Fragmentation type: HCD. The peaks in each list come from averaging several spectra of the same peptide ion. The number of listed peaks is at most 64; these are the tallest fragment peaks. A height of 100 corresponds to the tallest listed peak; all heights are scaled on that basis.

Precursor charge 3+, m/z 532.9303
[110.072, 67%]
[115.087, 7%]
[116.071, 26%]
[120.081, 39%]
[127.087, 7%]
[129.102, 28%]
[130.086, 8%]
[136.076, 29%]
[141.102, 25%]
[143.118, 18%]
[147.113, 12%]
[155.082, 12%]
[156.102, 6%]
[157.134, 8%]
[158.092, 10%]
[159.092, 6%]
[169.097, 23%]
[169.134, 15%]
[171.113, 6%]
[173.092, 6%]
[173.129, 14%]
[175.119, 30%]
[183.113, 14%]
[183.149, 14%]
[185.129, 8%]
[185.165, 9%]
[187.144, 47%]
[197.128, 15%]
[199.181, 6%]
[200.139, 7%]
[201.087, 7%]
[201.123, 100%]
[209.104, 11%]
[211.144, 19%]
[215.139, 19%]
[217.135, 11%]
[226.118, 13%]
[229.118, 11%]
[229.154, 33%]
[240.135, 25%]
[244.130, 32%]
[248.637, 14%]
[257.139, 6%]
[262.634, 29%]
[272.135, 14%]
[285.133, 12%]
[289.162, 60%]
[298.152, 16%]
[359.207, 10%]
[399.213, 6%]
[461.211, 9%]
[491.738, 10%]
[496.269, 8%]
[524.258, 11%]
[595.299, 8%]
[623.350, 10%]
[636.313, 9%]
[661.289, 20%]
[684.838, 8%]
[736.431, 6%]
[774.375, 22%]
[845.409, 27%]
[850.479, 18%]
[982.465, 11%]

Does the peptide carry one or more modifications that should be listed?
No reportable modification.

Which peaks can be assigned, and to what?
y(1) (175.119); y(2) (289.162); y(4) (461.211); y(6) (661.289); y(7) (774.375); y(8) (845.409); y(9) (982.465); y(9)^2+ (491.738); y(12)^2+ (636.313); y(13)^2+ (684.838); b(2) (229.118); y(1)-NH3 (158.092); y(2)-NH3 (272.135); a(2) (201.123); PAA internal (240.135); PAAFH internal (524.258); PAAFHA internal (595.299); imm(H) (110.072); imm(F) (120.081)

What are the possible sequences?
DLPAAFHALEAGDNR
Reliability: very high

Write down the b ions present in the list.
b2.

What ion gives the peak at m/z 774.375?
The peak at m/z 774.375 comes from y(7), that is, the last 7 residues (LEAGDNR), charge 1+.